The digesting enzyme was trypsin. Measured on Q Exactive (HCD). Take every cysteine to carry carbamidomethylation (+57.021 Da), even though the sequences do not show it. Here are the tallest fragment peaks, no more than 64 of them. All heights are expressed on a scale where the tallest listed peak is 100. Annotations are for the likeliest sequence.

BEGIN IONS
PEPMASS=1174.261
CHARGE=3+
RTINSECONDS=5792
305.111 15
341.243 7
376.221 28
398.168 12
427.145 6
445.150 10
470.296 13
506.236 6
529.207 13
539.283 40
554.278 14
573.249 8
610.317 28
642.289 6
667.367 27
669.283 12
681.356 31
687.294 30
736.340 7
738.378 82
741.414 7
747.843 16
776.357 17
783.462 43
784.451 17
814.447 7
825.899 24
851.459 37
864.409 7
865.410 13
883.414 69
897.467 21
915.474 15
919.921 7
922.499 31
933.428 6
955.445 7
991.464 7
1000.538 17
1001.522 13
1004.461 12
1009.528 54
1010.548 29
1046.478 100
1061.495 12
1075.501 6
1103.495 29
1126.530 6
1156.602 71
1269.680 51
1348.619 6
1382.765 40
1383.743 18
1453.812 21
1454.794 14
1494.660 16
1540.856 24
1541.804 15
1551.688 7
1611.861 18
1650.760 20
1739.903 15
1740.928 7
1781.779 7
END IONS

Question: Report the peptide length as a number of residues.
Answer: Number of residues: 35.

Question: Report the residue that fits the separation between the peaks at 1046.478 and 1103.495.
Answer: Spacing 57.017 -> glycine (G), residue mass 57.021.

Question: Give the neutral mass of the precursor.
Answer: Neutral mass: 3519.761 Da; formula: (m/z − 1.00728) × 3.

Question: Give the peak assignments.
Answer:
m/z 376.221: y4
m/z 539.283: y5
m/z 610.317: y6
m/z 681.356: y7
m/z 738.378: y8
m/z 851.459: y9
m/z 922.499: y10
m/z 1009.528: y11
m/z 1156.602: y12
m/z 1269.680: y13
m/z 1382.765: y14
m/z 1453.812: y15
m/z 1540.856: y16
m/z 1611.861: y17
m/z 1739.903: y19
m/z 445.150: b4
m/z 573.249: b5
m/z 687.294: b6
m/z 883.414: b8
m/z 1046.478: b9
m/z 1103.495: b10
m/z 747.843: b13++
m/z 1551.688: b14
m/z 776.357: b14++
m/z 1650.760: b15
m/z 825.899: b15++
m/z 919.921: b17++
m/z 955.445: b18++
m/z 1126.530: b22++
m/z 427.145: b4-H2O
m/z 669.283: b6-H2O
m/z 865.410: b8-H2O
m/z 1061.495: b21-NH3++
m/z 1075.501: a10

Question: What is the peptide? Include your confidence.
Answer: {"(ac)-ADSEKNPVYGPFFGVMGAASAIIFSALGAAYGTAK": 0.90}

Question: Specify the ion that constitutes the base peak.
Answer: The peak at m/z 1046.478 comes from b9, that is, the first 9 residues (ADSEKNPVY), charge 1+.

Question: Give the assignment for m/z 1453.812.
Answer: The peak at m/z 1453.812 is assigned to y15, which represents the last 15 residues (AIIFSALGAAYGTAK), charge 1+.

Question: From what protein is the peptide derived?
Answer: V-type proton ATPase proteolipid subunit (PSYICH_LOCUS14462, A0A9P0D9N8), residues 2 to 36.